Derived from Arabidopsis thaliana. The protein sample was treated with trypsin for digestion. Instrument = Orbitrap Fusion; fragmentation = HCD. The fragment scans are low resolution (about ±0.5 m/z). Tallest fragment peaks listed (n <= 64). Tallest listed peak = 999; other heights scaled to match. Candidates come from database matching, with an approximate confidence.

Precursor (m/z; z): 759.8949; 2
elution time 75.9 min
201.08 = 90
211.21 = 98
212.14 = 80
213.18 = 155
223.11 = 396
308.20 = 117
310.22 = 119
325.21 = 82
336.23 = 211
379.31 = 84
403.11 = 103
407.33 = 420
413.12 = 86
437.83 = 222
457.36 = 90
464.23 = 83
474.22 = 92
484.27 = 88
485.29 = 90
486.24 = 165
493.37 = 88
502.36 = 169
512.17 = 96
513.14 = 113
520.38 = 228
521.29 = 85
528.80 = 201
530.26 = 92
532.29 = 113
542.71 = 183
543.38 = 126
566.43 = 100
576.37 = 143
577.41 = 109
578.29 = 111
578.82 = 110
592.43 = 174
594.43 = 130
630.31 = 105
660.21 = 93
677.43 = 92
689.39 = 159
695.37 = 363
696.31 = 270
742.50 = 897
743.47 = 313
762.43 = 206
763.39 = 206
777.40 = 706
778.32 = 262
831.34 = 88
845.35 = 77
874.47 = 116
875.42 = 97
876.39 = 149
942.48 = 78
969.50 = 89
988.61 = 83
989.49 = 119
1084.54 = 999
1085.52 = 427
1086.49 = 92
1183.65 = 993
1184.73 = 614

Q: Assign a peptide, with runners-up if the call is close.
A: FKDGDDVPPLVIGF, probability 99%

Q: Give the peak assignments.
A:
- y2+, 223.11
- y3+, 336.23
- b6-H2O+, 660.21
- b13++ or y13-H2O++, 677.43
- y7+, 742.50
- y7+ isotope, 743.47
- b7+, 777.40
- b7+ isotope, 778.32
- b8+, 874.47
- b10+, 1084.54
- b10+ isotope, 1085.52
- b11+, 1183.65
- b11+ isotope, 1184.73

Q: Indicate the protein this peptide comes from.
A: D-glycerate 3-kinase, chloroplastic (GLYK, Q944I4), residues 200 to 213; it is shared, with other genes numbering 2.

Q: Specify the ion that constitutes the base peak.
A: Assignment for m/z 1084.54: b10+, i.e. the first 10 residues (FKDGDDVPPL), charge 1+.